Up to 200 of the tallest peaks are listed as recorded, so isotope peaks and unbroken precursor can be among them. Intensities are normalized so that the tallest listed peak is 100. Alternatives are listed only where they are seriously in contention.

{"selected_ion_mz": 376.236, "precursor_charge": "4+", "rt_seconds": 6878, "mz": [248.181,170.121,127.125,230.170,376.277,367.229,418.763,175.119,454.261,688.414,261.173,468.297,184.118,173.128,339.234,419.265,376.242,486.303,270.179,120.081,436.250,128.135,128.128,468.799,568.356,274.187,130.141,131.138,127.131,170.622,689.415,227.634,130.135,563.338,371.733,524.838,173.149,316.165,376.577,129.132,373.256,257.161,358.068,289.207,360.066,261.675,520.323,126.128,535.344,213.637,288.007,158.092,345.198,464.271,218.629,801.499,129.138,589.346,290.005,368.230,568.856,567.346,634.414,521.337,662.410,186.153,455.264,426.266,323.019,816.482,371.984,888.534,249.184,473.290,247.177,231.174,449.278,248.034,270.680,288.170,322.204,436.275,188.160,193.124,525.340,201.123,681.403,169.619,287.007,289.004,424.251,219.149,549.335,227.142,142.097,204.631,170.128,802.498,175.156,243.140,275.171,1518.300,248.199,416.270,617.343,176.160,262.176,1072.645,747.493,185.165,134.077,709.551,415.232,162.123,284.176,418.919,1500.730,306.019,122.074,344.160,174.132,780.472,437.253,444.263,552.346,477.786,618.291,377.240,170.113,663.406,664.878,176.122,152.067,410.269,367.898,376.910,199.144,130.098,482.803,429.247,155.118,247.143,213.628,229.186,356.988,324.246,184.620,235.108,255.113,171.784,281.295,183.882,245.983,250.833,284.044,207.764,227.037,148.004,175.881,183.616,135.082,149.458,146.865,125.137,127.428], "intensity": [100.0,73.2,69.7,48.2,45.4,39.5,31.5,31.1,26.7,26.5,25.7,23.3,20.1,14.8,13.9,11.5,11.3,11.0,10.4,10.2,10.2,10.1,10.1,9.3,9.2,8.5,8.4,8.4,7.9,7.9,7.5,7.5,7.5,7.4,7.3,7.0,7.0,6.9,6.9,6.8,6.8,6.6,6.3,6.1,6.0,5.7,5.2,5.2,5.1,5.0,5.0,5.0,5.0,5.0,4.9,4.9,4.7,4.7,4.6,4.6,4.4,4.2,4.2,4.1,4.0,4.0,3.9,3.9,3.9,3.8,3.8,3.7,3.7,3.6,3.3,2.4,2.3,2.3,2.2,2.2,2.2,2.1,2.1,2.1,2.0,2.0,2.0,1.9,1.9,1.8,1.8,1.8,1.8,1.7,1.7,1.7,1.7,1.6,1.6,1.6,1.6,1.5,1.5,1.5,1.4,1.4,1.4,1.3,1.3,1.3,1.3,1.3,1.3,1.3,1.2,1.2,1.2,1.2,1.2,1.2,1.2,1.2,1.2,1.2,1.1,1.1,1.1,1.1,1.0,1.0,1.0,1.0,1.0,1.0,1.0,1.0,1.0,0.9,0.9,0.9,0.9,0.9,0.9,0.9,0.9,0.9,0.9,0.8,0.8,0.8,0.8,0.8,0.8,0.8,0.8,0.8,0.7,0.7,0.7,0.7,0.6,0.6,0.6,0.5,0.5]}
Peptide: [TMT6plex]-HSIDK[TMT6plex]SK[TMT6plex] - 80%
Precursor neutral mass: 1500.915 Da
Fragment assignments: 126.13 [reporter ion]; 127.13 [reporter ion]; 127.13 [reporter ion]; 128.13 [reporter ion]; 128.14 [reporter ion]; 129.13 [reporter ion]; 129.14 [reporter ion]; 130.14 [reporter ion]; 130.14 [reporter ion]; 131.14 [reporter ion]; 184.12 [b1++]; 184.62 [b1++ isotope]; 218.63 [b2-H2O++]; 227.63 [b2++]; 230.17 [intact tag]; 231.17 [intact tag isotope]; 275.17 [b3-H2O++]; 284.18 [b3++]; 339.23 [a1]; 367.23 [b1]; 368.23 [b1 isotope]; 371.73 [precursor-H2O++++]; 371.98 [precursor-NH3++++]; 426.27 [a2]; 436.25 [b2-H2O]; 437.25 [b2-H2O isotope]; 454.26 [b2]; 455.26 [b2 isotope]; 468.30 [y4++]; 468.80 [y4++ isotope]; 520.32 [b5++]; 524.84 [y5++]; 525.34 [y5++ isotope]; 549.34 [b3-H2O]; 567.35 [b3]; 568.36 [y6++]; 568.86 [y6++ isotope]

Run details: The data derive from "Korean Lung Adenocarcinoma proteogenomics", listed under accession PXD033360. In terms of species, the sample is from Homo sapiens. Sample conditions: material: lung tissue; clinical group: never-smoker lung adenocarcinoma without EGFR or ALK alteration; extract: tryptic peptides, high-pH reversed-phase fraction, global proteome; fraction: 10. The peptides result from digestion with trypsin. Instrument: Q Exactive, HCD.